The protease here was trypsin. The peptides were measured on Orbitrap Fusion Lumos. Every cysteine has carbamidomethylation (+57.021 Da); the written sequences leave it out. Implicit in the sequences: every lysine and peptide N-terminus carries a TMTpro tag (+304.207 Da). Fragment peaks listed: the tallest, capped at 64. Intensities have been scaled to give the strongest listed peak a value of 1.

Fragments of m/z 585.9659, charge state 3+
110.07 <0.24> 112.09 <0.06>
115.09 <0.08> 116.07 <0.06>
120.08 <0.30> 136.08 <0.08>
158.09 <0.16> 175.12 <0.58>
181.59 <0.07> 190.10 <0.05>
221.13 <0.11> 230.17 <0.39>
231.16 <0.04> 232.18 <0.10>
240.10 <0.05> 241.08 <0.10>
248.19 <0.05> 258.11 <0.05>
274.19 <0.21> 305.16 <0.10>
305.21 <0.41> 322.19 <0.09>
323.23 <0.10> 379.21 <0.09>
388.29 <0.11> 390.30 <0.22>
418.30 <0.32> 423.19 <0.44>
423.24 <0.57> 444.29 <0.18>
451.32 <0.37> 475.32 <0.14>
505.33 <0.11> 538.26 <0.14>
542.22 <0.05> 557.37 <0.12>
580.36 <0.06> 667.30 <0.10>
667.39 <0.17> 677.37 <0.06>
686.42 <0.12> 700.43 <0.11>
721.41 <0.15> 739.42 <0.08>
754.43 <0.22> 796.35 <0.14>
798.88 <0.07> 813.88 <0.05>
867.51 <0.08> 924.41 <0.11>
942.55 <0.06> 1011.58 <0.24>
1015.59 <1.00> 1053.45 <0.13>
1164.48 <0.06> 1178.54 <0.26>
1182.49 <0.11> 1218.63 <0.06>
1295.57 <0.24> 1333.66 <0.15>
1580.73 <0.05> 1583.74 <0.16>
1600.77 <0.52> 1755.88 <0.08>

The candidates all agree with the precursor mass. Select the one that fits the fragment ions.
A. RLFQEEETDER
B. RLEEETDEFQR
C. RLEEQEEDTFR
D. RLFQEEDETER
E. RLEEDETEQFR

Answer: C
Ion matches (b and y): 4 for A, 6 for B, 13 for C, 4 for D and 7 for E.

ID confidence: 0.99
Peak labels: 112.09 immonium R-NH3 | 120.08 immonium F | 158.09 y1-NH3 | 175.12 y1 | 231.16 b1++ | 305.16 y2-NH3 | 305.21 intact tag | 322.19 y2 | 423.24 y3 | 538.26 y4 | 557.37 b2-NH3 | 667.30 y5 | 686.42 b3-NH3 | 796.35 y6 | 924.41 y7 | 1053.45 y8 | 1164.48 y9-H2O | 1182.49 y9 | 1218.63 b7 | 1295.57 y10 | 1333.66 b8 | 1755.88 p